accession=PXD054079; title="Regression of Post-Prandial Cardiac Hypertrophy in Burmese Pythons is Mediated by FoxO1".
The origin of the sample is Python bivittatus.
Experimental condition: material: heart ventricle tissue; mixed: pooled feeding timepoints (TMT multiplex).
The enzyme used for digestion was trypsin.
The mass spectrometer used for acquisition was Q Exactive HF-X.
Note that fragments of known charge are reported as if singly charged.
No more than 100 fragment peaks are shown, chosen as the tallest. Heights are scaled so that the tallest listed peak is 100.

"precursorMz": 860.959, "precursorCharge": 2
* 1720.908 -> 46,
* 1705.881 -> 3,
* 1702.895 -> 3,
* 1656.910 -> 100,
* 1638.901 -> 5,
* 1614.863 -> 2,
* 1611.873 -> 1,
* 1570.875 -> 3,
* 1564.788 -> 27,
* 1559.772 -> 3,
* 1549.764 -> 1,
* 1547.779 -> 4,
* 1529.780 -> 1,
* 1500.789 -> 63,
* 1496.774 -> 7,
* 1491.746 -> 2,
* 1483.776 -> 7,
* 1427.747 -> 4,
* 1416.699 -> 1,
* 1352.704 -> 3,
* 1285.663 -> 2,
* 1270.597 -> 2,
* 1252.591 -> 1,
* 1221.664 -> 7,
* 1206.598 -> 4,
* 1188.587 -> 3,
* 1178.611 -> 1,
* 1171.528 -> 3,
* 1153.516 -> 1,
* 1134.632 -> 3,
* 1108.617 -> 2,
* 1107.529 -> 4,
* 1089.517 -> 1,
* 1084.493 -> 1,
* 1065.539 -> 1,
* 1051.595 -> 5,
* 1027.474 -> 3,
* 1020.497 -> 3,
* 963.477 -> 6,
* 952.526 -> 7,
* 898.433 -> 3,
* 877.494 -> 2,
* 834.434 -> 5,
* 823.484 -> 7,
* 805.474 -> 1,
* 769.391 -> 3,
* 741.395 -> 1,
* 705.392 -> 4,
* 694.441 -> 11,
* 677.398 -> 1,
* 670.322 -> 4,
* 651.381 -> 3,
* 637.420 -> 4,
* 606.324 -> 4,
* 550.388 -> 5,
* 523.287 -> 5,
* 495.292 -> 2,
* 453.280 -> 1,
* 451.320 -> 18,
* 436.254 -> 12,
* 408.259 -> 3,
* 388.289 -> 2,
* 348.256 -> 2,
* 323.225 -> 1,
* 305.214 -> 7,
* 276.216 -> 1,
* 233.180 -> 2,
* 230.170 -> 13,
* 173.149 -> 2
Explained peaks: 451.320 is y1 +K[TMTpro], 550.388 is y2 +V, 637.420 is y3 +S, 694.441 is y4 +G, 823.484 is y5 +E, 952.526 is y6 +E, 1051.595 is y7 +V, 1285.663 is y9 +SM[Oxidation], 436.254 is b1 +[TMTpro]-M, 523.287 is b2 +S, 670.322 is b3 +M[Oxidation], 769.391 is b4 +V, 898.433 is b5 +E, 1027.474 is b6 +E, 1084.493 is b7 +G, 1171.528 is b8 +S, 1270.597 is b9 +V, 805.474 is y5-18, 1134.632 is y8-64, 1221.664 is y9-64, 606.324 is b3-64, 705.392 is b4-64, 834.434 is b5-64, 963.477 is b6-64, 1020.497 is b7-64, 1107.529 is b8-64, 1153.516 is b8-18, 1206.598 is b9-64, 1252.591 is b9-18, 408.259 is a1, 495.292 is a2, 741.395 is a4, 1720.908 is parent, 305.214 is intact tag
Best candidate: [TMTpro]-MSM[Oxidation]VEEGSVK[TMTpro] (0.99)
PTMs: a TMTpro tag on the N-terminus, oxidation on M3 and a TMTpro tag on K10; Elemental formula: C60[13C]14H127N13[15N]4O24S2; Intensity explained: 41%; Backbone bonds with an ion: 9 of 9; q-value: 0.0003; Protein match: Alpha-1,4 glucan phosphorylase (PYGM, A0A9F5J0H7); Location: 354-363